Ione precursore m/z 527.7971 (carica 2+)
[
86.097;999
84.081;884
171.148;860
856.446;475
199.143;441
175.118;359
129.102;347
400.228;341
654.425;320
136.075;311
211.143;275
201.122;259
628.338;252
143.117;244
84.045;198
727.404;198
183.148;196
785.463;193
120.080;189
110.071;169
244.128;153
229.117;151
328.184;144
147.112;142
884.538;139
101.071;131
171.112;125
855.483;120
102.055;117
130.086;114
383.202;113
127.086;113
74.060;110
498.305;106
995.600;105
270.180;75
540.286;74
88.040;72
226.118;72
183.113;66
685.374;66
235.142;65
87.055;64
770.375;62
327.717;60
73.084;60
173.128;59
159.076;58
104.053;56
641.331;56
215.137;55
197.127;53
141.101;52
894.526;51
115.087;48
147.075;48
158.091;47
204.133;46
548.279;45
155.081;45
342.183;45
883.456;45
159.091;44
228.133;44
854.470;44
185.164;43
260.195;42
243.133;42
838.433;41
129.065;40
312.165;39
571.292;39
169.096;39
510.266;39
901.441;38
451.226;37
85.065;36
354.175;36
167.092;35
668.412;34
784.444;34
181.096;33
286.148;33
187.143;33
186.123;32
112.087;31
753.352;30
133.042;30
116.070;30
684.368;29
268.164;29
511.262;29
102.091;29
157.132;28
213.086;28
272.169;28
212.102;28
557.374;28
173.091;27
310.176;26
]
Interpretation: VVEVVEPQR - very strong
Modified residues: none
Formula: C46H79N13O15
Theoretical neutral mass: 1053.5819 Da
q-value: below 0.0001
Source protein: magnesium chelatase (CHLH, B5Y3F4)
Position in protein: 101-109
Organism: Phaeodactylum tricornutum
Neutral mass: 1053.580 Da
Stretches of unproven order: V5-E6, P7-Q8
Ion assignments: 171.148 -> a2 | 856.446 -> y7 | 199.143 -> b2 | 175.118 -> y1 | 400.228 -> y3 | 628.338 -> y5 | 84.045 -> imm(E-H2O) | 727.404 -> y6 | 328.184 -> b3 | 101.071 -> imm(Q) | 102.055 -> imm(E) | 383.202 -> y3-NH3 | 158.091 -> y1-NH3 | 838.433 -> y7-H2O | 286.148 -> y2-NH3 | 112.087 -> imm(R-NH3) | 511.262 -> y4-H2O | 310.176 -> b3-H2O

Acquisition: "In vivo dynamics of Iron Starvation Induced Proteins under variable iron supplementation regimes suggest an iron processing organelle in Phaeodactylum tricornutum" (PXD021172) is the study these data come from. The sample material stems from Phaeodactylum tricornutum. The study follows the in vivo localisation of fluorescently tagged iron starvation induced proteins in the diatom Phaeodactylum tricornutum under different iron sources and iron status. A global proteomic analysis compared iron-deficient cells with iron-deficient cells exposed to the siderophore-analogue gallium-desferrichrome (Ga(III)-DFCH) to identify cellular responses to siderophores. Conditions of this sample: material: cells. Proteolytic enzyme: trypsin. Source instrument: Q Exactive Plus.